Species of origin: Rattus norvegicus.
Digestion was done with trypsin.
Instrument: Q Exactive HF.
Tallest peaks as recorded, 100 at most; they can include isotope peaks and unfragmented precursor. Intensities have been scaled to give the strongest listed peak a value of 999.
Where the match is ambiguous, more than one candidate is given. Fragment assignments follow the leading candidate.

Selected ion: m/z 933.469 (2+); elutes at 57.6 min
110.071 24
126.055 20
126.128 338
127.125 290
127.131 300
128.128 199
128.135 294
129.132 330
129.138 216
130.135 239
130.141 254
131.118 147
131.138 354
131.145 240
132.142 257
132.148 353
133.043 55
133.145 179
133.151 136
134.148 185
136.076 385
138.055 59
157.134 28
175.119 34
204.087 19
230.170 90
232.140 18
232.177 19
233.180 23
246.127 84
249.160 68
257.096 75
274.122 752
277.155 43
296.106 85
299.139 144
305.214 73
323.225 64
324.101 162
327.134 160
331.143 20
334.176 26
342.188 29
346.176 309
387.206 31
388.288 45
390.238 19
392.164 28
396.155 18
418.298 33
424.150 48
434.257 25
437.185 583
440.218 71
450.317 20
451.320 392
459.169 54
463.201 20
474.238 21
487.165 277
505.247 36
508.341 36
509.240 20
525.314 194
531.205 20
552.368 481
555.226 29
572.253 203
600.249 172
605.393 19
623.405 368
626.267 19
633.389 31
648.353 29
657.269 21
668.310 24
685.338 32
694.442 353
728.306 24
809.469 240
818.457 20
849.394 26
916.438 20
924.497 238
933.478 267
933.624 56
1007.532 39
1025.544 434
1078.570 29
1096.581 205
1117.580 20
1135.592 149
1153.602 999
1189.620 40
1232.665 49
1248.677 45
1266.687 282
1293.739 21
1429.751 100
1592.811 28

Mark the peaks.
{"1153.60": "y9", "274.12": "b2", "437.19": "b3", "552.37": "y2", "1025.54": "y7", "451.32": "y1", "136.08": "imm Y", "623.41": "y3", "131.14": "tag reporter", "132.15": "tag reporter", "694.44": "y4", "126.13": "tag reporter", "129.13": "tag reporter", "127.13": "tag reporter", "128.14": "tag reporter", "127.13": "tag reporter", "1266.69": "y10", "487.17": "internal C[+57.0215]YY", "132.14": "tag reporter", "130.14": "tag reporter", "131.15": "tag reporter", "809.47": "y5", "130.14": "tag reporter", "924.50": "y6", "129.14": "tag reporter", "1096.58": "y8", "572.25": "a4", "128.13": "tag reporter", "134.15": "tag reporter", "133.15": "tag reporter", "600.25": "b4", "324.10": "internal C[+57.0215]Y", "327.13": "internal YY", "1135.59": "y9-H2O", "299.14": "internal YY-CO", "133.15": "tag reporter", "1429.75": "y11", "296.11": "internal C[+57.0215]Y-CO", "246.13": "a2", "305.21": "cleaved tag", "440.22": "internal YYI", "249.16": "internal YI-CO", "133.04": "imm C(cam)", "1248.68": "y10-H2O", "277.16": "internal YI", "1007.53": "y7-H2O", "1078.57": "y8-H2O", "1592.81": "y12", "334.18": "internal YIG", "605.39": "y3-H2O"}

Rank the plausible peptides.
1. LC[+57.0215]YYIGATDDAATK[+304.2071] [very strong]

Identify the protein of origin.
Mesencephalic astrocyte-derived neurotrophic factor (Manf, P0C5H9), residues 71 to 84; the same sequence is also encoded elsewhere (other genes: 1).

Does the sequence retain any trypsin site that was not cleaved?
No missed sites.

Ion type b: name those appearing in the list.
b2, b3 and b4.

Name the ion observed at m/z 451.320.
The annotation at m/z 451.320 is y1, which stands for the last residue (K), charge 1+.